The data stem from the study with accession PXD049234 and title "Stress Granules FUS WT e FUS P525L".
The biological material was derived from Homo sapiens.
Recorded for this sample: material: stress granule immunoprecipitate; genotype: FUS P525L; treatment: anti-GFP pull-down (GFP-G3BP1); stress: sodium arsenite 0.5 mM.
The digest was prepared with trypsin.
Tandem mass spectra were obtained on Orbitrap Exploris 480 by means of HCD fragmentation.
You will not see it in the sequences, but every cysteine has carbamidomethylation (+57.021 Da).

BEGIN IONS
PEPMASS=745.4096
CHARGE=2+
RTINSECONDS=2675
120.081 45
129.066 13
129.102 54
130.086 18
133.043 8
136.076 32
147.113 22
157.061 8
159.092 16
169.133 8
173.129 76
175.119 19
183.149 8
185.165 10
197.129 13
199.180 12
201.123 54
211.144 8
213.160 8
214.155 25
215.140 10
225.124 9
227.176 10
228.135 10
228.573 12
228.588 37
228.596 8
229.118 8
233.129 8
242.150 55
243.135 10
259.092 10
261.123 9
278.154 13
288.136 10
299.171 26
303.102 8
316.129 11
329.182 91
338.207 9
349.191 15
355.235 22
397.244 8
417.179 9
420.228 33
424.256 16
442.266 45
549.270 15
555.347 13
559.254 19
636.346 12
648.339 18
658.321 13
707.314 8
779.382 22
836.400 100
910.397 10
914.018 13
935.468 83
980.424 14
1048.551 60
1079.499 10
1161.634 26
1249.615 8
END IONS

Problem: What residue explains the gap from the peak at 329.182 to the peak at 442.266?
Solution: gap=113.084; residue=leucine or isoleucine (L/I); residue mass=113.084

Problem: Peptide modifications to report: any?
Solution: No, none.

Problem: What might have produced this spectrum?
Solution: {"SLQLLVGMVEAAMK": "confident, 99%"}

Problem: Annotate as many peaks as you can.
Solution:
ion	m/z
y1-H2O	129.10
y1-NH3	130.09
y1	147.11
a2	173.13
internal-LV-CO	185.17
internal-LL-CO	199.18
b2	201.12
internal-LV	213.16
internal-LQ-CO	214.16
internal-LL	227.18
internal-VE	229.12
internal-LQ	242.15
y2	278.15
internal-VGM	288.14
b3	329.18
y3	349.19
internal-LQL	355.24
internal-GMVE	417.18
y4	420.23
b4-H2O	424.26
b4	442.27
y5	549.27
b5	555.35
y12-H2O^2	636.35
y6	648.34
y7	779.38
y8	836.40
y9	935.47
y10	1048.55
y11	1161.63

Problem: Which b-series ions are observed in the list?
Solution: b2, b3, b4 and b5.

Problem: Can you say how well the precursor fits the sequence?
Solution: Against the calculated m/z of 745.4095, the error is +0.2 ppm.

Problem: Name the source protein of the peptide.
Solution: Tetratricopeptide repeat protein 28 (TTC28, Q96AY4), residues 159 to 172.

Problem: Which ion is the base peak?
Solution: m/z: 836.400 | Ion: y8 | Description: the last 8 residues (GMVEAAMK), charge 1+